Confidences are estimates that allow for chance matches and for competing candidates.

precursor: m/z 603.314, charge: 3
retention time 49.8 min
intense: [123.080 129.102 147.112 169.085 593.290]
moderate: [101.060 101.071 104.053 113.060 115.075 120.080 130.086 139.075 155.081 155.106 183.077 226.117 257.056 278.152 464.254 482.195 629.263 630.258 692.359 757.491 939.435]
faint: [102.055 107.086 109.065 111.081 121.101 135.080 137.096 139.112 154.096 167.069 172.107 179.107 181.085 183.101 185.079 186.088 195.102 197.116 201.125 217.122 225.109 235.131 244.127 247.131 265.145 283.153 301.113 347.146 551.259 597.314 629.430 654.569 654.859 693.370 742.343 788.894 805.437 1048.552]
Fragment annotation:
y1	147.112
y2	278.152
y4	464.254
y5	593.290
y6	692.359
y7	805.437
y9	1048.552
y11 2+	654.859
y1-H2O	129.102
y1-NH3	130.086
b2-NH3	183.077
b5-H2O	482.195
b6-H2O	629.263
b6-NH3	630.258
b7-H2O	742.343
a1	101.071
a2	172.107
precursor-H2O 3+	597.314
internal-N[Deamidated]GQ	301.113
E immonium	102.055
M immonium	104.053
F immonium	120.080
Peptide candidates:
* QAN[Deamidated]GQFIDKLVESVMK (prob. 0.65)
* Q[Deamidated]ANGQFIDKLVESVMK (prob. 0.25)
* QANGQ[Deamidated]FIDKLVESVMK (prob. 0.05)
Organism: Homo sapiens; Observed mass: 1806.920 Da

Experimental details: Sample species: Homo sapiens. Experimental condition: material: ejaculated spermatozoa. Enzyme: trypsin. The fragments were produced by HCD.